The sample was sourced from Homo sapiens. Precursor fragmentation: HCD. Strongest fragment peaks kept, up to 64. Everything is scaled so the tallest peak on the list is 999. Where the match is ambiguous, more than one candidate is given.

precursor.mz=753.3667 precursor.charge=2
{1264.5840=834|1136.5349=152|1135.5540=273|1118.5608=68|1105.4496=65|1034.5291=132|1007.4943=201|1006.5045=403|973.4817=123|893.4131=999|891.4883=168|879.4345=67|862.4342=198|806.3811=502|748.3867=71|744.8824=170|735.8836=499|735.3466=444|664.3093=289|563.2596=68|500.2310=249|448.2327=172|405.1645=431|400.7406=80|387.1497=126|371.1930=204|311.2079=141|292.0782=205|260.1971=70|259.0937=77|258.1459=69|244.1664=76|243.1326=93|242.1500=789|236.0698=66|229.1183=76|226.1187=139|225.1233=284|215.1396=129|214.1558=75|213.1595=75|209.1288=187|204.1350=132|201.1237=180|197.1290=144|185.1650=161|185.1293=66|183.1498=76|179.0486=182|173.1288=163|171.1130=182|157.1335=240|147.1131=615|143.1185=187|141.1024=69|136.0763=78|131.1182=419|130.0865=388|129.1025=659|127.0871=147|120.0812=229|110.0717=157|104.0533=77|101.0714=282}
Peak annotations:
* 179.0486 = y1
* 448.2327 = y3
* 563.2596 = y4
* 664.3093 = y5
* 735.3466 = y6
* 806.3811 = y7
* 893.4131 = y8
* 1006.5045 = y9
* 1135.5540 = y10
* 1264.5840 = y11
* 242.1500 = b2
* 371.1930 = b3
* 500.2310 = b4
* 225.1233 = b2-17
* 214.1558 = a2
* 173.1288 = internal LS-28
* 201.1237 = internal LS
* 215.1396 = internal EL-28
* 243.1326 = internal EL
* 259.0937 = internal EE
* 387.1497 = internal QEE
* 101.0714 = imm(Q)
Leading candidate: LQEELSAATDRIC[Carbamidomethyl] [99%]
Monoisotopic mass: 1504.7192 Da; Mass error: -0.2 ppm; Backbone bonds with an ion: 10 of 12; Species: Homo sapiens; Measured neutral mass: 1504.719 Da